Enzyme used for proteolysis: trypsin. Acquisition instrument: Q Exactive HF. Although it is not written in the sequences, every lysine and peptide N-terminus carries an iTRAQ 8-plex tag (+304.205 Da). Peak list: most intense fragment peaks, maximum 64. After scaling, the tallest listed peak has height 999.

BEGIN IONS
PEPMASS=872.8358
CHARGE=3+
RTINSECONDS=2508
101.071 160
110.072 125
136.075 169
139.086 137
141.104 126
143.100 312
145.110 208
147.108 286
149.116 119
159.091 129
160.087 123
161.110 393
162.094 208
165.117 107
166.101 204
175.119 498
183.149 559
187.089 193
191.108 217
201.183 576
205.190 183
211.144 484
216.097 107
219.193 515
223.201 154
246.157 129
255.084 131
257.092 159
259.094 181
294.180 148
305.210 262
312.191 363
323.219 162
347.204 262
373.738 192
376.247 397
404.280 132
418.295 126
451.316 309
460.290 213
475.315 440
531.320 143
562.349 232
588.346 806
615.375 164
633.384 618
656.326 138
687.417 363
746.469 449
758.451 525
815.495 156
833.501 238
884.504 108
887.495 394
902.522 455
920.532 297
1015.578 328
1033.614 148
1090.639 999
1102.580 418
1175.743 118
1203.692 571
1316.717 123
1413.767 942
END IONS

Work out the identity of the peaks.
{"175.119": "y1 +R", "246.157": "y2 +A", "347.204": "y3 +T", "460.290": "y4 +L", "531.320": "y5 +A", "588.346": "y6 +G", "687.417": "y7 +V", "758.451": "y8 +A", "887.495": "y9 +E", "1102.580": "y11 +SQ", "1316.717": "y13 +LT", "1413.767": "y14 +P", "376.247": "b1 +A", "475.315": "b2 +V", "562.349": "b3 +S", "633.384": "b4 +A", "746.469": "b5 +L", "833.501": "b6 +S", "920.532": "b7 +S", "1033.614": "b8 +L", "1090.639": "b9 +G", "615.375": "b4-H2O", "815.495": "b6-H2O", "902.522": "b7-H2O", "183.149": "internal LP-CO", "211.144": "internal LP", "216.097": "internal SQ", "294.180": "internal PLT-H2O", "312.191": "internal PLT", "656.326": "internal PLTSQE", "101.071": "Imm-Q", "305.210": "tag ion"}

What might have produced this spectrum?
AVSALSSLGLPLTSQEAVGALTAR
How sure: 99%
Competing matches: none

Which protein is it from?
Dolichyl-diphosphooligosaccharide--protein glycosyltransferase subunit 2 (A0A3Q1FNR6), residues 127 to 150; the same sequence is also encoded elsewhere (other genes: 1).

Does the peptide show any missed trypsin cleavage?
No missed cleavages.

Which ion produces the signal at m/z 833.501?
The identity of the m/z 833.501 peak is b6: the first 6 residues (AVSALS), charge 1+.